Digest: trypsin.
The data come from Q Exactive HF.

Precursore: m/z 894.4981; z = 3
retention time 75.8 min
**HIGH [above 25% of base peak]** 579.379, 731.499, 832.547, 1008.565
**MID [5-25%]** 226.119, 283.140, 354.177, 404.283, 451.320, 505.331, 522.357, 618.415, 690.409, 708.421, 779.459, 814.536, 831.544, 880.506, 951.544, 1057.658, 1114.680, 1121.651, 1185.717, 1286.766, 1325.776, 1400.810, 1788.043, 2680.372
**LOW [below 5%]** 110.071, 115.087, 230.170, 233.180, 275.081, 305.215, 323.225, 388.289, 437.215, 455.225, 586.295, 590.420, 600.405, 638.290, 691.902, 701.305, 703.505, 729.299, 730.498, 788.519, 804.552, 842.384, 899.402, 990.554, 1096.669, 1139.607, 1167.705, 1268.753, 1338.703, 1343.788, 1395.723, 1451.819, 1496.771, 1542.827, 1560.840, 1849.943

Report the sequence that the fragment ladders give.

The precursor at m/z 894.4981, charge 3+, has a neutral mass of 2680.472 Da.

Take water plus a proton (19.018) as the start and read the y series from the C-terminus:
y1 451.320: +432.302 = K(+304.21)
y2 522.357: +71.037 = A
y3 579.379: +57.022 = G
y4 708.421: +129.042 = E
y5 779.459: +71.038 = A
y6 880.506: +101.047 = T
y7 951.544: +71.038 = A
y8 1008.565: +57.021 = G
y9 1121.651: +113.086 = L/I
y11 1338.703: +217.052 = maybe C(+57.02) + G; order not shown
y12 1395.723: +57.020 = G
y13 1496.771: +101.048 = T
y 1849.943: +353.172 = residues left unassigned
What remains between the final y ion and the whole peptide (MH+)? 831.54 = residues left unassigned

The b series goes from the N-terminus, and its starting value is a proton (1.007):
b1 404.283: +403.276 = V with the terminal +304.21
b2 505.331: +101.048 = T
b3 618.415: +113.084 = L/I
b4 731.499: +113.084 = L/I
b5 832.547: +101.048 = T
b7 1057.658: +225.111 = maybe P + Q; order not shown
b8 1114.680: +57.022 = G
b9 1185.717: +71.037 = A
b10 1286.766: +101.049 = T
b11 1343.788: +57.022 = G
b12 1400.810: +57.022 = G
b13 1560.840: +160.030 = C(+57.02)

These steps get as far as [TMTpro]-VTLLT<225.111>GATGGC[Carbamidomethyl]LGATAEGAK[TMTpro], leaving the gaps open. L stands for leucine or isoleucine, which have the same mass.

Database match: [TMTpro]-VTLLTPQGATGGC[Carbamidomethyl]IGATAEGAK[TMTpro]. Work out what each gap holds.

PQ accounts for the 225.111 gap (calc. 225.111).
Total: 2680.471 Da calculated, 2680.472 Da from the precursor.

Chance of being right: 99%
Fragment ions: {"832.547": "b5+", "731.499": "b4+", "1008.565": "y8+", "579.379": "y3+", "708.421": "y4+", "451.320": "y1+", "779.459": "y5+", "880.506": "y6+", "618.415": "b3+", "1185.717": "b9+", "1114.680": "b8+", "814.536": "b5-H2O+", "1057.658": "b7+", "283.140": "internal-PQG", "522.357": "y2+", "1286.766": "b10+", "404.283": "b1+", "505.331": "b2+", "951.544": "y7+", "226.119": "internal-PQ", "1121.651": "y9+", "354.177": "internal-PQGA", "1325.776": "b11-H2O+", "690.409": "y4-H2O+", "1400.810": "b12+", "990.554": "y8-H2O+", "305.215": "intact tag", "455.225": "internal-PQGAT", "1395.723": "y12+", "1849.943": "y17+", "1343.788": "b11+", "1268.753": "b10-H2O+", "804.552": "a5+", "1096.669": "b8-H2O+", "1496.771": "y13+", "1167.705": "b9-H2O+", "703.505": "a4+", "1542.827": "b13-H2O+", "590.420": "a3+", "275.081": "internal-GGC[Carbamidomethyl]", "1139.607": "y21++", "1560.840": "b13+", "600.405": "b3-H2O+", "1338.703": "y11+"}